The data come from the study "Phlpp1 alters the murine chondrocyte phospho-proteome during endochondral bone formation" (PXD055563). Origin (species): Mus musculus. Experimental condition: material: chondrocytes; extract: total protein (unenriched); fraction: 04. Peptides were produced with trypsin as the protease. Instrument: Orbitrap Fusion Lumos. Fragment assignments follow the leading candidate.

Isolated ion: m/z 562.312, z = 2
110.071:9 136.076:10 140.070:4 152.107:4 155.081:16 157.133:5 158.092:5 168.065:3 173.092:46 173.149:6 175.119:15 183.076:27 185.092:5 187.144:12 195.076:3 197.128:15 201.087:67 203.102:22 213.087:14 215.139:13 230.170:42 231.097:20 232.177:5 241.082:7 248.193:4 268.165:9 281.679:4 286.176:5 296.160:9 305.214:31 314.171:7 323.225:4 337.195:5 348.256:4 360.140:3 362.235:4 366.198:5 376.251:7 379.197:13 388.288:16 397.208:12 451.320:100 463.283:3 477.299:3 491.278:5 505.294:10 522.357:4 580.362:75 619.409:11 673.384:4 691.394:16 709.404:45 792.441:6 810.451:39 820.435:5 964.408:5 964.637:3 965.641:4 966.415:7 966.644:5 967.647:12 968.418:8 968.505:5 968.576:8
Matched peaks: 451.320 [y1 +K[TMTpro]], 580.362 [y2 +E], 709.404 [y3 +E], 810.451 [y4 +T], 201.087 [b2 +EA], 314.171 [b3 +L], 691.394 [y3-H2O], 792.441 [y4-H2O], 183.076 [b2-H2O], 296.160 [b3-H2O], 397.208 [b4-H2O], 173.092 [a2], 286.176 [a3], 187.144 [internal LT-CO], 197.128 [internal LT-H2O], 203.102 [internal TE-CO], 213.087 [internal TE-H2O], 215.139 [internal LT], 231.097 [internal TE], 360.140 [internal TEE], 305.214 [cleaved tag]
Hits:
1. EALTEEK[TMTpro] (98%)
Modifications: a TMTpro tag on K7; Elemental formula: C42[13C]7H83N9[15N]2O18; Matched intensity: 65%; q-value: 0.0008; Precursor neutral mass: 1122.609 Da